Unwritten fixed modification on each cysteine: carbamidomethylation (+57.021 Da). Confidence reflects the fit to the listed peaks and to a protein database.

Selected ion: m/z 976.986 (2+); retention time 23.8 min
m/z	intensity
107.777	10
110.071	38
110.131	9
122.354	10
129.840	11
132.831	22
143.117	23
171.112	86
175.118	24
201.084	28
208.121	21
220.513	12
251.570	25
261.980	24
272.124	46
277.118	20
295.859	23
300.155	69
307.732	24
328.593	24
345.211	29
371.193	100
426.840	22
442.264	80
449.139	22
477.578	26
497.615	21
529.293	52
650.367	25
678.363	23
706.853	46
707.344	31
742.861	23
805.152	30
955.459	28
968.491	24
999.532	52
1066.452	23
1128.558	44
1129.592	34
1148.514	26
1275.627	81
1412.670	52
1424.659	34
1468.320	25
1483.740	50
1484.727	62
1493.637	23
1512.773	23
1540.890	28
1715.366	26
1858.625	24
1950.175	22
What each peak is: b4 371.193 | b2 171.112 | y11 1275.627 | y4 442.264 | b3 300.155 | y5 529.293 | y9 999.532 | y12 1412.670 | y13 1483.740 | int(AEA) 272.124 | y12^2+ 706.853 | y10 1128.558 | Imm-H 110.071 | y3 345.211 | precursor-NH3^2+ 968.491 | a2 143.117 | b7 678.363 | int(FE) 277.118
Match: VAEAVAHFEAQRDSPPTK (good, 90%)
Molecular formula: C85H133N25O28
Calculated mass: 1951.9752 Da
Share of listed intensity explained: 52%
Precursor neutral mass: 1951.957 Da

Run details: Fragmented by HCD. The sample consists of synthetic peptides.